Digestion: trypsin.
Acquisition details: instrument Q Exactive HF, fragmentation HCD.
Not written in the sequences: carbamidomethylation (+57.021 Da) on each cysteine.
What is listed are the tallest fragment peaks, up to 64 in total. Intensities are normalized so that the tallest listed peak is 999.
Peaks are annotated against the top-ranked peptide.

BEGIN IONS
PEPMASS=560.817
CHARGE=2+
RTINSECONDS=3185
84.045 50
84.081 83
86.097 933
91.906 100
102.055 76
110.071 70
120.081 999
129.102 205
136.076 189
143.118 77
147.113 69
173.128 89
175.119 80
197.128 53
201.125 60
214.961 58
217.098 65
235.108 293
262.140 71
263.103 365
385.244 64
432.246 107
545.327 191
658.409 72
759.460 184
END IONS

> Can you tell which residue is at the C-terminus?
Lysine (K)

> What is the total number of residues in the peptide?
The peptide is 10 residues long.

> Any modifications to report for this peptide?
Nope.

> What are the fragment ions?
m/z 147.113: y1
m/z 262.140: y2
m/z 432.246: y4
m/z 545.327: y5
m/z 658.409: y6
m/z 759.460: y7
m/z 263.103: b2
m/z 129.102: y1-H2O
m/z 235.108: a2
m/z 173.128: internal VT-CO
m/z 201.125: internal VT
m/z 385.244: internal TLLG
m/z 84.081: imm(K-NH3)
m/z 86.097: imm(L/I)
m/z 120.081: imm(F)

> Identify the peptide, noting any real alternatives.
FDVTLLGIDK
Certainty: near certain

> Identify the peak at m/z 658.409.
The peak at m/z 658.409 is the ion y6, which here means the last 6 residues (LLGIDK), charge 1+.

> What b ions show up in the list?
b2.

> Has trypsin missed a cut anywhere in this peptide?
It has none.